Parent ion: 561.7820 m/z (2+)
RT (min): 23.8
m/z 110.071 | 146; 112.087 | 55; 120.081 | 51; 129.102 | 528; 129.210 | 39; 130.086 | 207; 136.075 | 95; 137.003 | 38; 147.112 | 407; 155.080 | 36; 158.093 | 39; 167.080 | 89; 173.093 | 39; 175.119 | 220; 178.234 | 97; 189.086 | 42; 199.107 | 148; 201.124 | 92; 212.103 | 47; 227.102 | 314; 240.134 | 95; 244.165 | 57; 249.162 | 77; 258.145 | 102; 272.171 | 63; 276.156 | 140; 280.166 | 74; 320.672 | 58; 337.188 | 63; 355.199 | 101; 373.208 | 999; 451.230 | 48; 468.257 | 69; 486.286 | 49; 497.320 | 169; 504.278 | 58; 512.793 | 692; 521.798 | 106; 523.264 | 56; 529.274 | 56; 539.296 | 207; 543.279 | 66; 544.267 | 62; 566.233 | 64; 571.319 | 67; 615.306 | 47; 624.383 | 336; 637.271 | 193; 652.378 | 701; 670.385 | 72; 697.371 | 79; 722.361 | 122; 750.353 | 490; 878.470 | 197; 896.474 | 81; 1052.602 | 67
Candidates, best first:
1) RS(+79.97)LEAIPEK (0.99)
Modifications: phosphorylation on S2
Elemental formula: C45H80N13O18P
Share of listed intensity explained: 66%
Backbone bonds with an ion: 5 of 8
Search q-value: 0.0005
From protein: Inactive phospholipase C-like protein 2 (Plcl2, Q8K394)
Precursor neutral mass: 1121.549 Da
Order taken from the database: R1-E4
Interpreted peaks:
ion	m/z
imm. R-NH3	112.087
y1-H2O	129.102
y1-NH3	130.086
y1	147.112
int(PE-CO)	199.107
int(PE)	227.102
y2-H2O	258.145
y2	276.156
y3-H2O	355.199
y3	373.208
b4-H3PO4	468.257
y4	486.286
parent-H3PO4 2+	512.793
b5-H3PO4	539.296
b4	566.233
b5	637.271
b6-H3PO4	652.378
a6	722.361
b6	750.353
b8-H3PO4	878.470

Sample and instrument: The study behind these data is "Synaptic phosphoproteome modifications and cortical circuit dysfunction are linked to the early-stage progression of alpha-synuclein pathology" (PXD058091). Biological source: Mus musculus. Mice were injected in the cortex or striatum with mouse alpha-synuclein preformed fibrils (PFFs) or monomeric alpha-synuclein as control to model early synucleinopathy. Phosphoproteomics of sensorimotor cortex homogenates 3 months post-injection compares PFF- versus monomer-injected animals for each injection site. The protease used was trypsin. The mass spectrometer used was Orbitrap Fusion Lumos, with HCD as the fragmentation method.